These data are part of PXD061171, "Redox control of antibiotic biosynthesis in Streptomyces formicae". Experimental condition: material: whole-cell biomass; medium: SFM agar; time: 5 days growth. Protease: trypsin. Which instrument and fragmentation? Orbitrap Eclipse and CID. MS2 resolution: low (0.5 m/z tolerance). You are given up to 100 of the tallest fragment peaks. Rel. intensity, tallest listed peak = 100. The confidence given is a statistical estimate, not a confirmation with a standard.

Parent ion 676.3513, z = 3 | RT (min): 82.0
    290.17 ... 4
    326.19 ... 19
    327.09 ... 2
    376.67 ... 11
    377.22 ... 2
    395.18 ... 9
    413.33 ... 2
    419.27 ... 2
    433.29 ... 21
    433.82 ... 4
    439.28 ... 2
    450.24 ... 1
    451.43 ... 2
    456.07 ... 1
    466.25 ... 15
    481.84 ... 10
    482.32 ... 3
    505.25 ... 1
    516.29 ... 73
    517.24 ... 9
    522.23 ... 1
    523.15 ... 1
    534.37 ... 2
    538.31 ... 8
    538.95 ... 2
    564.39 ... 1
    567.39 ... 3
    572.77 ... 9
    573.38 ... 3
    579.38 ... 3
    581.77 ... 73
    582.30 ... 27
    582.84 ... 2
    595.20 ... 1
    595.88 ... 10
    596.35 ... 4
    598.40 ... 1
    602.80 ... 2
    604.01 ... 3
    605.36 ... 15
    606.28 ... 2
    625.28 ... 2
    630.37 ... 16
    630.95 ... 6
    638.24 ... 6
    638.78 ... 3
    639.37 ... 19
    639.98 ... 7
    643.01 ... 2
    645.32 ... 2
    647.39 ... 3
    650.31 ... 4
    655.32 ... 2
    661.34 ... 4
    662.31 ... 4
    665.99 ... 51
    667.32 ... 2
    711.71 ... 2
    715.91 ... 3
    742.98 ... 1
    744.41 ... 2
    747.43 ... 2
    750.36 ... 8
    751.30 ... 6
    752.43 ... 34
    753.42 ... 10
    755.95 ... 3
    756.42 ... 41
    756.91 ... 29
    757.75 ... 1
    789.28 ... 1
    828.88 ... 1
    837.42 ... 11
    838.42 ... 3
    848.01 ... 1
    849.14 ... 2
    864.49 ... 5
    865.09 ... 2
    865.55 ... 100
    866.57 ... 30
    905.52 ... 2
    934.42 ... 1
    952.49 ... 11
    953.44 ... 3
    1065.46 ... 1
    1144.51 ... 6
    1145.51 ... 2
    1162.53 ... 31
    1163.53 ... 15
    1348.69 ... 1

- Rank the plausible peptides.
  [+304.2071]-TGAAFLPLDSAYPEDR (99%)

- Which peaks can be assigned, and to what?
  - y2, 290.17
- y4, 516.29
- y6, 750.36
- y7, 837.42
- y8, 952.49
- y10, 1162.53
- y10++, 581.77
- b4, 605.36
- b5, 752.43
- b5++, 376.67
- b6, 865.55
- b6++, 433.29
- b7++, 481.84
- b8++, 538.31
- b9++, 595.88
- b10++, 639.37
- b12++, 756.42
- y5-H2O, 661.34
- y5-NH3, 662.31
- y10-H2O, 1144.51
- y10-H2O++, 572.77
- b10-H2O++, 630.37
- b11-H2O++, 665.99
- y4 iso1, 517.24
- b4 iso1, 606.28
- b5 iso1, 753.42
- y7 iso1, 838.42
- b6 iso1, 866.57
- y8 iso1, 953.44
- y10-H2O iso1, 1145.51
- y10 iso1, 1163.53

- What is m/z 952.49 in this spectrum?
  The identity of the m/z 952.49 peak is y8: the last 8 residues (DSAYPEDR), charge 1+.

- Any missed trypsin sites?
  No site was missed.